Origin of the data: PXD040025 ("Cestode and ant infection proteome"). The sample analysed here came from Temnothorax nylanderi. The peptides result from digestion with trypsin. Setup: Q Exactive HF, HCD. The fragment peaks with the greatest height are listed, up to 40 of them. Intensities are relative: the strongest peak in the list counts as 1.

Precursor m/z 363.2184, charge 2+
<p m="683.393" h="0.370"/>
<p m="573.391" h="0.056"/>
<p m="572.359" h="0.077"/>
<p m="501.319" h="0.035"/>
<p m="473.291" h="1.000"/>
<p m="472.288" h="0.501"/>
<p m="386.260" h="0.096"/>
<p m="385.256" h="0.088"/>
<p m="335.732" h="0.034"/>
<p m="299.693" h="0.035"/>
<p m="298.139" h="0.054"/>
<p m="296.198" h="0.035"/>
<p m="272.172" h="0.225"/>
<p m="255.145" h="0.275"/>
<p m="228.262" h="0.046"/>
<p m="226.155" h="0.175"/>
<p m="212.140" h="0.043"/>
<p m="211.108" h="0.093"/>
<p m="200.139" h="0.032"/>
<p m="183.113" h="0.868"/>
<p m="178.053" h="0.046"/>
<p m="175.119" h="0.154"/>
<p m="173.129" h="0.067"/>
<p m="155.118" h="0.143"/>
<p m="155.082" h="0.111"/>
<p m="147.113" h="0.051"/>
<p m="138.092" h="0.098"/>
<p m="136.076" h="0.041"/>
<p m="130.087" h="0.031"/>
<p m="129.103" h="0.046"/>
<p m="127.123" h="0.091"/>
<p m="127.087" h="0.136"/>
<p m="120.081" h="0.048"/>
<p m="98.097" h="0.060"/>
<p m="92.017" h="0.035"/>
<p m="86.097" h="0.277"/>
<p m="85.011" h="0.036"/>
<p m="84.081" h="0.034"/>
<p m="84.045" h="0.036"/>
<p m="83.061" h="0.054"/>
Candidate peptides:
  VGPSLPR [very likely, 95%]
Precursor mass error: -1.3 ppm | Explained intensity: 30% | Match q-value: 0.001 | Protein: Uncharacterized protein (DBV15_01521, A0A4S2KU84) | Neutral mass: 724.422 Da | Residues whose order the peaks leave open: V1-P3
Peak identities:
472.288 y4
86.097 L/I immonium
255.145 y2-NH3
272.172 y2
226.155 a3
175.119 y1
385.256 y3
129.103 a2